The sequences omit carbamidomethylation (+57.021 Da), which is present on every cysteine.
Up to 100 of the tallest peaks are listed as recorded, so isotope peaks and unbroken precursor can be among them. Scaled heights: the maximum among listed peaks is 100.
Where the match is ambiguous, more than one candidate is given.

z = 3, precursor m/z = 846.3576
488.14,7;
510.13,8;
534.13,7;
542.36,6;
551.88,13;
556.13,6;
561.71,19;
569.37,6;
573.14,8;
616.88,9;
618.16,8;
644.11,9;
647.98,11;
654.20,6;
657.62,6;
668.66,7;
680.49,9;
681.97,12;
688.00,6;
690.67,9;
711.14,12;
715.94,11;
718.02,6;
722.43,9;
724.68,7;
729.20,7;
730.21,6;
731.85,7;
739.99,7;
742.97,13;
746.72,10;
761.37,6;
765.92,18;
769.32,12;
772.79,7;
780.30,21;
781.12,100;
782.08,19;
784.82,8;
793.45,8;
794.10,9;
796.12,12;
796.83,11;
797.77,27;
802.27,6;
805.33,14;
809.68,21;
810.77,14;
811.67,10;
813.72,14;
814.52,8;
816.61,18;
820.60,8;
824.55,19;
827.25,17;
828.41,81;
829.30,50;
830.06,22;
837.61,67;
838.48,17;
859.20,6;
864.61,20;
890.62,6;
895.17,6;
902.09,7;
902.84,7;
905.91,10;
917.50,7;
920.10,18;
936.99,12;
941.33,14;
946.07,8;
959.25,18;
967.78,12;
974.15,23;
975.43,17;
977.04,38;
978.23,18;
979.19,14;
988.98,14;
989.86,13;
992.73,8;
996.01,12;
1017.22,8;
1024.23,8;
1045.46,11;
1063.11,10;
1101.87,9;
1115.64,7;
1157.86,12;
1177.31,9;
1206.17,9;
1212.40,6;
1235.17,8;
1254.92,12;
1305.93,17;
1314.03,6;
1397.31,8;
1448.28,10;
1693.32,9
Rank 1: GTESDASSELPTEMQEPQEDSNR
Certainty: 99%
Chemical formula: C99H157N29O47S; Theoretical neutral mass: 2536.0507 Da; Precursor error: +0.1 ppm; Cleavages seen: 6 of 22; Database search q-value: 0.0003; Organism: Ceratopteris richardii; Precursor neutral mass: 2536.051 Da; Residues whose order the peaks leave open: G1-A6, P11-T12, E13-M14, Q15-R23
Peaks accounted for:
551.88: y9^2
681.97: y11^2
781.12: y13^2
828.41: y14-18^2 or y7-17
837.61: y14^2
902.09: y15^2
988.98: y17^2
1024.23: b19^2 or y18^2

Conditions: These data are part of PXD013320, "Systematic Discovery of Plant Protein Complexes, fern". The material is from Ceratopteris richardii. Protease used: trypsin. The measurements were made on Orbitrap Fusion. Fragment masses are of low resolution, good to about 0.5 m/z.